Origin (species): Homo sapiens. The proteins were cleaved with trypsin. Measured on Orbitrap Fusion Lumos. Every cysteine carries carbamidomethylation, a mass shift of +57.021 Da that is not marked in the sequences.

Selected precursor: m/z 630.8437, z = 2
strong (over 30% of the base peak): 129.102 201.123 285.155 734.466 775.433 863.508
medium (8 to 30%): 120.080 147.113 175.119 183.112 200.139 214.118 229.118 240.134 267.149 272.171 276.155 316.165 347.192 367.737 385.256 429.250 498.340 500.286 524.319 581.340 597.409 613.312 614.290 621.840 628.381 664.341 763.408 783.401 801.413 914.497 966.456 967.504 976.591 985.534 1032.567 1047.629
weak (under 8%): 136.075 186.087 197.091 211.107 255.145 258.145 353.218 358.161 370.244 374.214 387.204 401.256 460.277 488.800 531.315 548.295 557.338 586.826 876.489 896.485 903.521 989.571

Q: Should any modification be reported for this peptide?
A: None.

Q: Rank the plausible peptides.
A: EVEKPFAIAKE (prob. 99%)

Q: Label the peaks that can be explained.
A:
Imm-F 120.08
a2+ 201.12
b2-H2O+ 211.11
b2+ 229.12
y2-H2O+ 258.15
y2+ 276.16
int. PFA 316.17
y3+ 347.19
b3+ 358.16
int. PFAI 429.25
y4+ 460.28
int. PFAIA 500.29
y5+ 531.32
parent-H2O++ 621.84
int. PFAIAK 628.38
y7+ 775.43
b7-H2O+ 783.40
b7+ 801.41
b8-H2O+ 896.49
y8+ 903.52
b8+ 914.50
b9+ 985.53
y9+ 1032.57

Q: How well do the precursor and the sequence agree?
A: m/z calculated: 630.8454. Resulting error: -2.6 ppm.